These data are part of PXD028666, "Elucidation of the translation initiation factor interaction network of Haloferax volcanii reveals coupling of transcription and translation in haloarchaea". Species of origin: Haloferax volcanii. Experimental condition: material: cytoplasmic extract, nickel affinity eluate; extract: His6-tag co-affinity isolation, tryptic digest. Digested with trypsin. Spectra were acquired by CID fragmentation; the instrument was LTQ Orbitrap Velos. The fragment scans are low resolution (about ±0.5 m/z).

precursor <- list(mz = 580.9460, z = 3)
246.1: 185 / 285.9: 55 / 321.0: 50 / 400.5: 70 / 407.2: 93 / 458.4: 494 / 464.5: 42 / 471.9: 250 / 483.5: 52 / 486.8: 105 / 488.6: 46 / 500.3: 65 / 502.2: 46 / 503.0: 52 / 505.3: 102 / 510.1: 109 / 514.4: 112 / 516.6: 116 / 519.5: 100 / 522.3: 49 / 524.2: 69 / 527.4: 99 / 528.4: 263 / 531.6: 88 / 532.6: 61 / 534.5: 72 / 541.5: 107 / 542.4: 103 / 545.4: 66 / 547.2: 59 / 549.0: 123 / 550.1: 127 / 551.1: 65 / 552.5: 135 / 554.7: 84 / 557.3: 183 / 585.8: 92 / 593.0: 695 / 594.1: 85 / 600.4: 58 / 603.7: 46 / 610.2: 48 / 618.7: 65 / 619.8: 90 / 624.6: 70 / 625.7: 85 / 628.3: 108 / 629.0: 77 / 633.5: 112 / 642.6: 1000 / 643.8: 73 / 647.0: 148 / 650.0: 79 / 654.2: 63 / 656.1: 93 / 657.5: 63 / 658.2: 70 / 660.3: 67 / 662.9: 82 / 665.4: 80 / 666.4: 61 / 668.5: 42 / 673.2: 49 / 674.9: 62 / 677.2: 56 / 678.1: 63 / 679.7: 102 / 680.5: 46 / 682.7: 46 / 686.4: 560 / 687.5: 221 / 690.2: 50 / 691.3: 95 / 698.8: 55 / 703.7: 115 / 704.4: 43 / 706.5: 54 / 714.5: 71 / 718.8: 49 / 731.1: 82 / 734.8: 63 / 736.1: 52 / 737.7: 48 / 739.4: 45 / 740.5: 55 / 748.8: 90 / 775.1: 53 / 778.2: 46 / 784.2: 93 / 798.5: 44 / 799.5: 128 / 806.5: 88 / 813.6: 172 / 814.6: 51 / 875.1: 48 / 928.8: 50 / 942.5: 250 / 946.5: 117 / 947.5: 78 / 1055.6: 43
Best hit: M(ox)HVSEGGVEIEVPDAR
Probability: 0.99
PTMs: oxidation on M1 | Precursor mass error: +0.8 ppm | Protein match: tRNA (guanine(26)-N(2))-dimethyltransferase (trm1, A0A8T5BYL4) | Location: 1-16 | Observed mass: 1739.816 Da
Interpreted peaks:
b12++: 642.6
b11++: 593.0
y6: 686.4
y4: 458.4
b10++: 528.4
b9++: 471.9
b9: 942.5
y6 iso1: 687.5
y2: 246.1
y5: 557.3
y7: 799.5
b12-H2O++: 633.5
y9++: 514.4
y13++: 679.7
b10-H2O++: 519.5
b15++: 784.2
b8++: 407.2
b7: 714.5
b5: 600.4
b10: 1055.6